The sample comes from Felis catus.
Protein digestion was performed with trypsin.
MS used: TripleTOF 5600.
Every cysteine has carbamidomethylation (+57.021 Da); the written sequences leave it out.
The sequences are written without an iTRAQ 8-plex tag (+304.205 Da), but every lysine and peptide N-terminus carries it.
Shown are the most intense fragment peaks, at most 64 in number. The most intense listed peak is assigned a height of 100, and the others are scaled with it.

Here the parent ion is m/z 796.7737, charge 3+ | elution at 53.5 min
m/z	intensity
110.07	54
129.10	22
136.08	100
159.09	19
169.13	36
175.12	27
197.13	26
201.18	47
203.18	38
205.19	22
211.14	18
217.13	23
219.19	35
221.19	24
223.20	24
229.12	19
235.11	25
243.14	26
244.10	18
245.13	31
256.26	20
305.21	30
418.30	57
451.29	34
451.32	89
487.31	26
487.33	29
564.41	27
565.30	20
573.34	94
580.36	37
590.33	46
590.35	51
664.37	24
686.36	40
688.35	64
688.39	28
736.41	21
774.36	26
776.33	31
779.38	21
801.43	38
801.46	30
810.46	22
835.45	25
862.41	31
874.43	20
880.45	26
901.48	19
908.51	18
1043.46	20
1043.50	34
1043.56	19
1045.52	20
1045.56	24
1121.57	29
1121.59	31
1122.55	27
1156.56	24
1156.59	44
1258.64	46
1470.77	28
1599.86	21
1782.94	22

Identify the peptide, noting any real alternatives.
* EMVDTYLPVILDMIK | probable

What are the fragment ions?
mz,ion
136.08,immonium Y
451.32,y1
564.41,y2
565.30,b2
664.37,b3
779.38,b4
810.46,y4
862.41,b5-H2O
880.45,b5
1043.50,b6
1156.59,b7

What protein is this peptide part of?
Prosaposin (PSAP, A0ABI7YHN0), residues 155 to 169.